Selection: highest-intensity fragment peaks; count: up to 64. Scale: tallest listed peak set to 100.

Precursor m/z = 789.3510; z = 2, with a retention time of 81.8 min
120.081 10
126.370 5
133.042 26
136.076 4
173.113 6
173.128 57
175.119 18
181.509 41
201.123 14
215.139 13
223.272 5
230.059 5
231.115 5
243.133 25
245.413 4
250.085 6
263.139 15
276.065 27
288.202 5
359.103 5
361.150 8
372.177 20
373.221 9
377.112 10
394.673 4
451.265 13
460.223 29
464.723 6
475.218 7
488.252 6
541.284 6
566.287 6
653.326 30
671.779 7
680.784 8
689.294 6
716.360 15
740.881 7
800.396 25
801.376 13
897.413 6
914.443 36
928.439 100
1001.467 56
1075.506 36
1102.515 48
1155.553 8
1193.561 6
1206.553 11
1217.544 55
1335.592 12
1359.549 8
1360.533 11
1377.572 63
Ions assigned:
1377.572 → y11
173.128 → a2
1001.467 → y8
1217.544 → y10
1102.515 → y9
914.443 → y7
653.326 → y5
276.065 → int. C[Carbamidomethyl]D
133.042 → imm C(cam)
800.396 → y6
175.119 → y1
201.123 → b2
451.265 → y3
1360.533 → y11-NH3
377.112 → int. C[Carbamidomethyl]DT
120.081 → imm F
1359.549 → y11-H2O
680.784 → y11-NH3²⁺
361.150 → b3
897.413 → y7-NH3
566.287 → y4
689.294 → y11²⁺
288.202 → y2
359.103 → int. C[Carbamidomethyl]DT-H2O
136.076 → imm Y
Peptide matches: {"SIC[Carbamidomethyl]DTSNFSDYIR": 0.99}
Chemical formula: C66H100N18O25S; Intensity explained: 56%; Bonds covered: 11 of 12; From protein: Ubiquitin-like modifier-activating enzyme 1 (UBA1, P22314); Protein positions: 276-288; Precursor neutral mass: 1576.687 Da; Order taken from the database: S1-I2

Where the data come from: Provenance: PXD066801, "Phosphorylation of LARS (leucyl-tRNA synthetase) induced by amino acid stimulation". Organism(s): Homo sapiens. The study asks which post-translational modifications leucyl-tRNA synthetase (LARS) acquires when cells are stimulated with amino acids, linked to its lysosomal, mTORC1-activating role. FLAG-tagged LARS expressed in HEK293T cells was affinity-purified after 24 h amino acid starvation or after 1 h amino acid restimulation, and the LARS gel band was analysed for phosphorylation. Experimental condition: strain: HEK293T; material: cells; genotype: overexpression of FLAG-tagged LARS; extract: anti-FLAG affinity purification, in-gel digest of LARS band. Digested with trypsin. Mass spectrometer: Orbitrap Eclipse.